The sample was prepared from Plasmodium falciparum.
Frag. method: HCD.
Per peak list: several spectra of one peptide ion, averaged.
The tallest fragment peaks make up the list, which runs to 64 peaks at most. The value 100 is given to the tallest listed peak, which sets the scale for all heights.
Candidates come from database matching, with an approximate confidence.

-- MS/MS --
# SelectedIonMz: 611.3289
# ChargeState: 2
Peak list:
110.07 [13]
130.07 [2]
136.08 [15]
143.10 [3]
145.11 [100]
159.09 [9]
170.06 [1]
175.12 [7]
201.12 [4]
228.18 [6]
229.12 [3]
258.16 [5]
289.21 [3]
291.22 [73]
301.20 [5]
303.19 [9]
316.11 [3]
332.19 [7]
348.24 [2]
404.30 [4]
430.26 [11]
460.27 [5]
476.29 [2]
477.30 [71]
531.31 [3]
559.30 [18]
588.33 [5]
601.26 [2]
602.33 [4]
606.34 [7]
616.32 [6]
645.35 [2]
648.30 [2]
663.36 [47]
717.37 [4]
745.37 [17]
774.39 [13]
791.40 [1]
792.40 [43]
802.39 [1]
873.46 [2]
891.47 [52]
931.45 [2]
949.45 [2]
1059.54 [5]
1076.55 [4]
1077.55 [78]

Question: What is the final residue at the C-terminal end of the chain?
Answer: Lysine, i.e. K.

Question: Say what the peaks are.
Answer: cleaved tag (145.11), imm W (159.09), internal VE-CO (201.12), internal VE (229.12), y1 (291.22), a1 (303.19), internal EGE (316.11), b2 (430.26), y2-NH3 (460.27), y2 (477.30), a3 (531.31), b3 (559.30), y3-H2O (588.33), prec-H2O^2 (602.33), y3 (606.34), b4 (616.32), y4-H2O (645.35), y4 (663.36), a5 (717.37), b5 (745.37), y5-H2O (774.39), y5 (792.40), y6-H2O (873.46), y6 (891.47), b6 (931.45)

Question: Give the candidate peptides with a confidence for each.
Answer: {"[+144.1021]-WVEGEWK[+144.1021]": "firm, 99%"}

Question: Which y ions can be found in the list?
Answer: y1, y2, y3, y4, y5 and y6.